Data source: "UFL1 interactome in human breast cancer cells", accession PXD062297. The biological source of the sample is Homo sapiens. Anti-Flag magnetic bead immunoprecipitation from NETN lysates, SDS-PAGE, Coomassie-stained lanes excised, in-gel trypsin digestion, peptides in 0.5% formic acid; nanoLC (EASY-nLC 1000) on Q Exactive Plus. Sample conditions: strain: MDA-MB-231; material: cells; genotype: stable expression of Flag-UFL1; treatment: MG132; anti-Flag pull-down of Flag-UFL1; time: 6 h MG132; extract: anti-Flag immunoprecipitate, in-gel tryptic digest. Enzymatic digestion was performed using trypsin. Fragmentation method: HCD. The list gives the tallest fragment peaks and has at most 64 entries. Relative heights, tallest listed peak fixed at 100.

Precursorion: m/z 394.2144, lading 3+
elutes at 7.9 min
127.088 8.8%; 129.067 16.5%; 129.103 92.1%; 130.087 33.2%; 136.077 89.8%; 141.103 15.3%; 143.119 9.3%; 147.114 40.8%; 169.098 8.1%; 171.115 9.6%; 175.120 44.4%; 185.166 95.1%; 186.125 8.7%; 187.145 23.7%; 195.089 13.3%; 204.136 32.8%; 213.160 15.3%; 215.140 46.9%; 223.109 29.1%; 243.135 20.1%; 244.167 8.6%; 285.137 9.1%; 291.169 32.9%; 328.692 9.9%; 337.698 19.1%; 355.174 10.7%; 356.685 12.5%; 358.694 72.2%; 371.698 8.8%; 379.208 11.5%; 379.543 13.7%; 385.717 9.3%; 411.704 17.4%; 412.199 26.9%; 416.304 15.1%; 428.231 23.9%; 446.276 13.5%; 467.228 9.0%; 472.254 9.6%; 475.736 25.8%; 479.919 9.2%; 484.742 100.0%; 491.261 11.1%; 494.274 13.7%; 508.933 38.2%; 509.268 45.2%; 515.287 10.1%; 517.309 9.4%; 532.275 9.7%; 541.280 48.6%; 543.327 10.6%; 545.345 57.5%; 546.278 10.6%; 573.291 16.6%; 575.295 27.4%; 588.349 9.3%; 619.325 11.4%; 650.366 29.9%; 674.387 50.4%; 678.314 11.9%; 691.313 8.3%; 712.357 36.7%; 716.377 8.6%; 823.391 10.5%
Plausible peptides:
1) VLGAQHFHSGK [99%]
Modified residues: none; Precursor error: +5.5 ppm; Bonds covered: 8 of 10; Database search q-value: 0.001; From protein: E3 ubiquitin-protein ligase TRIM21 (TRIM21, P19474); Protein's organism: Homo sapiens; Precursor neutral mass: 1179.621 Da; Termini: one end was not made by the enzyme; Residues the ladder does not order: G3-Q5
Identified fragments: 484.742 y9^2 | 185.166 a2 | 129.103 y1-H2O | 541.280 y10^2 | 147.114 y1 | 712.357 y6 | 130.087 y1-NH3 | 291.169 y3 | 204.136 y2 | 575.295 y5 | 412.199 y7-NH3^2 | 475.736 y9-H2O^2 | 428.231 y4 | 411.704 y7-H2O^2 | 213.160 b2 | 356.685 y6^2 | 823.391 y7-NH3 | 532.275 y10-H2O^2 | 186.125 y2-H2O